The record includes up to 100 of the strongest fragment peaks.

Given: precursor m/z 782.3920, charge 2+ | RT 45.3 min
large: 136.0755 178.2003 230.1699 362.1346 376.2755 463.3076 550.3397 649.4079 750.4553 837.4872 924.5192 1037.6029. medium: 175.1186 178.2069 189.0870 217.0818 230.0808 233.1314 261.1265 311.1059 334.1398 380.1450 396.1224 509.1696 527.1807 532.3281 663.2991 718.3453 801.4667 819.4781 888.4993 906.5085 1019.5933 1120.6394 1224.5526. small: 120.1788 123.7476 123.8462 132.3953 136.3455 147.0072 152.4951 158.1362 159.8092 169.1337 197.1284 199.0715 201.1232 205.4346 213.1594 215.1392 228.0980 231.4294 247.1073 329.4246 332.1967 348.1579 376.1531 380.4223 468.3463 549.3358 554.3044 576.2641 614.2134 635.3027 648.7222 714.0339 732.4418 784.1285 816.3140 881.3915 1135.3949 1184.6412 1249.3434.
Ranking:
#1 DTYM[Oxidation]LSSTVSSK[TMT6plex], probability 99%
PTMs: oxidation on M4 and a TMT 6/10/11-plex tag on K12
Share of listed intensity explained: 72%
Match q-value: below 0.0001
Species: Mus musculus
Order taken from the database: D1-T2
Peak labels:
ion	m/z
y1 +K[TMT6plex]	376.28
y2 +S	463.31
y3 +S	550.34
y4 +V	649.41
y5 +T	750.46
y6 +S	837.49
y7 +S	924.52
y8 +L	1037.60
y9 +M[Oxidation]	1184.64
b2 +DT	217.08
b3 +Y	380.15
b4 +M[Oxidation]	527.18
y3-H2O	532.33
y5-H2O	732.44
y6-H2O	819.48
y7-H2O	906.51
y8-H2O	1019.59
y9-CH4SO	1120.64
b2-H2O	199.07
b3-H2O	362.13
b4-H2O	509.17
b5-CH4SO	576.26
b6-CH4SO	663.30
a2	189.09
internal LS	201.12
internal M[Oxidation]L-CO	233.13
internal M[Oxidation]L	261.13
internal YM[Oxidation]	311.11
internal M[Oxidation]LS	348.16
immonium Y	136.08
whole tag	230.17

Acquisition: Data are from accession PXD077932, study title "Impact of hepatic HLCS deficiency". The sample is from Mus musculus. Conditions of this sample: run type: fraction series; material: liver; genotype: Hlcs floxed; time: 24 h fasted; tmt mix: eGFP-injected control and iCre-injected Hlcs liver knockout; fraction: 22. Protease: trypsin. The mass spectrometer used was Orbitrap Fusion Lumos, with HCD as the fragmentation method.